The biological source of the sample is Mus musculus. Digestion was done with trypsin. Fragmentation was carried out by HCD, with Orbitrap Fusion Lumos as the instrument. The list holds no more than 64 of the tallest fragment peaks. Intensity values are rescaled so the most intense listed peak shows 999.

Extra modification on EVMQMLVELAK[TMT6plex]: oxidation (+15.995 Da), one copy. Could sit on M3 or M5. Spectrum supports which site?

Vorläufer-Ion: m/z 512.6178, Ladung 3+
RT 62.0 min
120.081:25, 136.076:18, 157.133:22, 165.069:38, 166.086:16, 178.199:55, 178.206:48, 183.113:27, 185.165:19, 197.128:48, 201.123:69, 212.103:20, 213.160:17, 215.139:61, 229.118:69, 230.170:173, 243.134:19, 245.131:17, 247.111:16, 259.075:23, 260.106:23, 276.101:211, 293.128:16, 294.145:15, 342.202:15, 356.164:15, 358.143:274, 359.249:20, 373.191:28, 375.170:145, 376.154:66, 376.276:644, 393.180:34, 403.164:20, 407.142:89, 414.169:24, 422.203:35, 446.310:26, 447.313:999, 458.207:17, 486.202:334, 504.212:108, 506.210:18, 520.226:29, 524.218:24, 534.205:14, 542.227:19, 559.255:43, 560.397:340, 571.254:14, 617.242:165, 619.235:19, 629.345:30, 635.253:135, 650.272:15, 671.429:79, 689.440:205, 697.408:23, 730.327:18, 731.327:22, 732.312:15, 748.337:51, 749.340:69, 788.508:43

Position of the modification: M3. Written out: EVM[Oxidation]QMLVELAK[TMT6plex]. b3 at 376.154 and b4 at 504.212: consistent with M3, not with M5.

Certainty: very high
Ion assignments: 185.165: int. LV-CO; 201.123: a2; 213.160: int. LV; 215.139: int. EL-CO; 229.118: b2; 230.170: tag ion; 243.134: int. EL; 245.131: int. ML; 247.111: int. VM[Oxidation]; 260.106: int. QM; 276.101: int. M[Oxidation]Q; 342.202: int. LVE; 358.143: b3-H2O; 359.249: y1-NH3; 373.191: int. QML; 375.170: int. VM[Oxidation]Q; 376.154: b3; 376.276: y1; 407.142: int. M[Oxidation]QM; 447.313: y2; 486.202: b4-H2O; 504.212: b4; 506.210: int. VM[Oxidation]QM; 520.226: int. M[Oxidation]QML; 560.397: y3; 571.254: b5-CH4SO; 617.242: b5-H2O; 635.253: b5; 671.429: y4-H2O; 689.440: y4; 730.327: b6-H2O; 748.337: b6; 788.508: y5